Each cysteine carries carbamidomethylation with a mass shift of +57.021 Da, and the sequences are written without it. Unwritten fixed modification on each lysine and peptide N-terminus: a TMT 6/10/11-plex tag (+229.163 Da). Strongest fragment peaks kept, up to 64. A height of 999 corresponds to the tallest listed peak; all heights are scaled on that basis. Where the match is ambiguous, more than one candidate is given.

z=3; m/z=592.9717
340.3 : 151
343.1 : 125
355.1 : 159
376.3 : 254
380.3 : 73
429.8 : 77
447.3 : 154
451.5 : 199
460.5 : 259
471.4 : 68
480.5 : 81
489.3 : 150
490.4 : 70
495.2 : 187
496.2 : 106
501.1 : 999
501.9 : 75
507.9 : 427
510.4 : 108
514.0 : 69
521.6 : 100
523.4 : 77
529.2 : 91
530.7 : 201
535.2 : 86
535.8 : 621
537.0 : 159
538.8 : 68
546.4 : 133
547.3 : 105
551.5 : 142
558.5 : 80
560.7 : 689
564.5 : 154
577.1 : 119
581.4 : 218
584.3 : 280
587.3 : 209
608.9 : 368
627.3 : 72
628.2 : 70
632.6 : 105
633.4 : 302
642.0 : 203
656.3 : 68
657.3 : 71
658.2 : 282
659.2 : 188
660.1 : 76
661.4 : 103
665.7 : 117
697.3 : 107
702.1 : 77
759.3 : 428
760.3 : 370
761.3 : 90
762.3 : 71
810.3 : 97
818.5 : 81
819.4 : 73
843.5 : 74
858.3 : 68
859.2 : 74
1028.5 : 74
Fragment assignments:
mz,ion
501.1,b8-H2O++
560.7,b9++
759.3,y5
658.2,y4
460.5,b7++
587.3,precursor-H2O+++
642.0,b10++
495.2,y3
551.5,b9-H2O++
535.2,b3
480.5,y7++
818.5,b6
429.8,y6++
380.3,y5++
858.3,y6
Top candidate: FGTLGLTVTYCCR, probable, 90%
Modified residues: only the fixed ones
Elemental formula: C75[13C]4H126N19[15N]O22S2
Bonds covered: 6 of 12
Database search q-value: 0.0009
From protein: Probable ATP-dependent RNA helicase DDX20 (DDX20, Q9UHI6)
Species: Homo sapiens
Order taken from the database: F1-T3, L4-L6, C11-R13

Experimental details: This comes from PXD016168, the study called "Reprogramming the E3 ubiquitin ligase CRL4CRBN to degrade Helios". Sample: Homo sapiens. Sample conditions: run type: fraction series; strain: Jurkat; material: cells; health: T-cell acute lymphoblastic leukemia cell line; time: 4 hours; tmt channels: vehicle (DMSO) x3, ALV1 1 µM, ALV2 1 µM; fraction: 6. Proteins were digested with trypsin. Mass spectrometer Orbitrap Fusion Lumos, fragmentation CID. The fragment scans are low resolution (about ±0.5 m/z).